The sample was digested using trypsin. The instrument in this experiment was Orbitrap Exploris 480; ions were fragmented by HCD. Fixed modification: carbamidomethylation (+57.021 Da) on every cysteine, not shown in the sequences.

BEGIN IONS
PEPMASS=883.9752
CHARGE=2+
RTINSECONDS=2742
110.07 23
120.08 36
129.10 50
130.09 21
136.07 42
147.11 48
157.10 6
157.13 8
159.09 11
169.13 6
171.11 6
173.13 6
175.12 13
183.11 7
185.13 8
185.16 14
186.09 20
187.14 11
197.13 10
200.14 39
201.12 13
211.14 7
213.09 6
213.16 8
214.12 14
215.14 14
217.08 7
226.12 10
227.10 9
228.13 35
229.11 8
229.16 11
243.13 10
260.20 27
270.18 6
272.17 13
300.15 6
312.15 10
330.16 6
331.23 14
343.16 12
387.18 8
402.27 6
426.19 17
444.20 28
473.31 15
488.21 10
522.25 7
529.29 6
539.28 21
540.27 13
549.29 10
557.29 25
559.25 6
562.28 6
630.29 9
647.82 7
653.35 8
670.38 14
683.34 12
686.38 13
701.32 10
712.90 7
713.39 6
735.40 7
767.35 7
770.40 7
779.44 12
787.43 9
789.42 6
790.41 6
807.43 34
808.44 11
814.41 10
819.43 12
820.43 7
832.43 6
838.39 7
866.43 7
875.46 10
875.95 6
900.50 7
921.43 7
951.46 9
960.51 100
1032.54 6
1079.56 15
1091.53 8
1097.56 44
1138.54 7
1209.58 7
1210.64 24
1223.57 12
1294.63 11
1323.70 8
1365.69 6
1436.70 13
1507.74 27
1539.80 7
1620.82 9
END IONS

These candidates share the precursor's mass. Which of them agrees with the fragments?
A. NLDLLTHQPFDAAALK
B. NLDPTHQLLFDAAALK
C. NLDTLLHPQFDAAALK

The answer is C. Totals of matched b and y ions: 23 for A, 18 for B and 25 for C.

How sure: secure, 99%
Annotation: 110.07 H immonium, 120.08 F immonium, 129.10 y_1-H2O, 130.09 y_1-NH3, 147.11 y_1, 157.13 AL-CO internal, 185.13 AL internal, 187.14 TL-CO internal, 197.13 TL-H2O internal, 200.14 a_2, 201.12 LD-CO internal, 214.12 AAA internal, 215.14 TL internal, 217.08 DT internal, 226.12 PQ internal, 228.13 b_2, 229.11 LD internal, 260.20 y_2, 312.15 LDT-H2O internal, 330.16 LDT internal, 331.23 y_3, 343.16 b_3, 402.27 y_4, 426.19 b_4-H2O, 444.20 b_4, 473.31 y_5, 539.28 b_5-H2O, 549.29 y_10^2+, 557.29 b_5, 559.25 PQFDA internal, 630.29 PQFDAA internal, 647.82 b_11^2+, 653.35 b_6-NH3, 670.38 b_6, 683.34 b_12^2+, 712.90 y_13^2+, 735.40 y_7, 779.44 a_7, 789.42 b_7-H2O, 790.41 b_7-NH3, 807.43 b_7, 875.46 p-NH3^2+, 960.51 y_9, 1032.54 b_9, 1079.56 y_10-H2O, 1097.56 y_10, 1210.64 y_11, 1294.63 b_11, 1436.70 b_13, 1507.74 b_14, 1539.80 y_14, 1620.82 b_15